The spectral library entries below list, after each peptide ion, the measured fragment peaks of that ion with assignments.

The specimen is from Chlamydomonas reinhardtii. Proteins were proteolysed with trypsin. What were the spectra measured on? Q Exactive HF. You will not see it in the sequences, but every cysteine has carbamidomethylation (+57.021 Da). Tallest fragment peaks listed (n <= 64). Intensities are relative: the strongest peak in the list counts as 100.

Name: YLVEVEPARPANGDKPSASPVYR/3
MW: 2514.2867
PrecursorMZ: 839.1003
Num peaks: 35
136.076 3 immonium Y
175.119 1 y(1)
210.025 3
217.098 1
229.118 2 internal VE
249.160 9 a(2)
277.155 11 b(2)
376.221 2 b(3)
505.264 2 b(4)
692.377 3 y(6)
765.362 2
779.390 14 y(7)
784.742 17 y(22)^3
784.970 2
786.744 6
802.756 32
804.738 15
819.781 8
822.743 5
876.453 36 y(8)
883.449 3 b(8)-H2O
891.964 70 y(17)^2
907.469 6
947.974 4 b(18)^2
956.477 35 y(18)^2
1004.558 33 y(9)
1005.523 54
1007.505 14
1036.516 9
1070.539 89 y(20)^2
1120.071 100 y(21)^2
1136.540 6
1176.605 6 y(11)
1235.600 6
1353.586 14
Estimated probability: 0.99

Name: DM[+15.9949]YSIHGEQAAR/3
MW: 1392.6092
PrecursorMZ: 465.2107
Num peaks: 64
102.055 2 immonium E
107.061 2
110.072 10 immonium H
111.056 2
120.081 2
122.071 2
125.072 2
129.103 7
130.086 2
136.076 8 immonium Y
136.087 3
153.067 2
155.082 2
164.082 2
167.056 3
171.077 2
173.129 2
175.119 12 y(1)
178.053 10
182.045 7
191.093 2
192.999 2
199.072 3 b(2)-CH4SO
210.026 24
223.064 12
225.042 3
251.151 2
263.071 3 b(2)
274.185 2
296.137 2
297.609 2
299.062 2
304.794 9
317.192 3 y(3)
333.149 3
336.001 2
340.645 2
342.157 2
355.070 15
359.029 26
361.027 73
363.021 3
366.175 3
384.691 30 y(7)^2
393.187 6
411.196 3
419.199 4
427.989 6
428.853 17
429.089 7
431.089 22
436.204 5
445.017 10
445.252 10 y(4)
446.867 6
448.195 4
455.731 4
538.260 5
566.277 5 y(10)^2
574.293 11 y(5)
605.280 5
631.318 100 y(6)
700.348 7
768.377 39 y(7)
Estimated probability: 0.99